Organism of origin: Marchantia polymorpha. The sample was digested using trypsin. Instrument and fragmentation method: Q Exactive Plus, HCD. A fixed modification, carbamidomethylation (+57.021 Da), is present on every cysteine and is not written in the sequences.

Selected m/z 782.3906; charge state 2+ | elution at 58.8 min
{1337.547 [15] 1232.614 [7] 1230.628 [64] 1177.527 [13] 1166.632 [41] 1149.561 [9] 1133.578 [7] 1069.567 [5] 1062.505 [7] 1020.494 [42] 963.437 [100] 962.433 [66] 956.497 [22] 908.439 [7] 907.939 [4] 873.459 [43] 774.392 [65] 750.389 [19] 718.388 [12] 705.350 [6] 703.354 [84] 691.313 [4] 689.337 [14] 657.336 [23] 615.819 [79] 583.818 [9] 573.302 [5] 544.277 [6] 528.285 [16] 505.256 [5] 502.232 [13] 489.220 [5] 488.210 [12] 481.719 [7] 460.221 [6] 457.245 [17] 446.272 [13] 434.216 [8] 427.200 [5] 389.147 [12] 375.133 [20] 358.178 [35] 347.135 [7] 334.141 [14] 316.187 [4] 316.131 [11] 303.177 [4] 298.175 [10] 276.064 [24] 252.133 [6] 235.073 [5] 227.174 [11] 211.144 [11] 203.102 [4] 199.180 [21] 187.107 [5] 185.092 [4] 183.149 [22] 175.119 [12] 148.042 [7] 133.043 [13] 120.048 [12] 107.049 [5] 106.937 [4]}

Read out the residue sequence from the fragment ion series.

In neutral form, the 2+ precursor at m/z 782.3906 has a mass of 1562.767 Da.

Series: y; read from: C-terminus; start: water plus a proton (19.018):
y1 175.119: +156.101 = R
y2 303.177: +128.058 = Q
y3 434.216: +131.039 = M
y4 505.256: +71.040 = A
y6 703.354: +198.098 = a mass that would fit P + T
y7 774.392: +71.038 = A
y8 873.459: +99.067 = V
y9 1020.494: +147.035 = M(+15.99)
y10 1133.578: +113.084 = L/I
y11 1230.628: +97.050 = P
From the final y ion to the full peptide (MH+): 333.15 = a mass that would fit F + W

b series read N-terminus first; origin at a proton (1.007):
b2 187.107: +186.100 = a mass that would fit S + V
b3 334.141: +147.034 = M(+15.99)
b5 544.277: +210.136 = a mass that would fit L/I + P
b6 691.313: +147.036 = M(+15.99)

These singly charged ions give only part of the sequence: <186.100>M[+15.9949]PLM[+15.9949]VA<198.098>AMQR. L = Leu or Ile.

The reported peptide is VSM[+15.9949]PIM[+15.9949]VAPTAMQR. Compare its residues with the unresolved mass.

- VS: calculated 186.100, observed 186.100
- PT: calculated 198.100, observed 198.098
Calculated mass 1562.762 Da; observed 1562.767 Da.

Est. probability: 0.99
Identified fragments: y1 at 175.119; internal PI-CO at 183.149; b2 at 187.107; internal PI at 211.144; internal SM[+15.9949] at 235.073; y2 at 303.177; b3-H2O at 316.131; b3 at 334.141; internal M[+15.9949]PI at 358.178; y3 at 434.216; internal PIM[+15.9949]V at 457.245; y4 at 505.256; internal PIM[+15.9949]VA at 528.285; b5 at 544.277; y11-CH4SO^2+ at 583.818; y11^2+ at 615.819; y12-CH4SO^2+ at 657.336; y12^2+ at 689.337; b6 at 691.313; y6 at 703.354; prec-CH4SO^2+ at 750.389; y7 at 774.392; y8 at 873.459; y9-CH4SO at 956.497; y9 at 1020.494; y10 at 1133.578; y11-CH4SO at 1166.632; y11 at 1230.628
Another precursor seems to contribute: ILCDVPCSGDGTIR, charge 2, m/z 781.87; its peaks: b2 at 227.174; y4 at 446.272; b4 at 502.232; y7 at 705.350; y9 at 962.433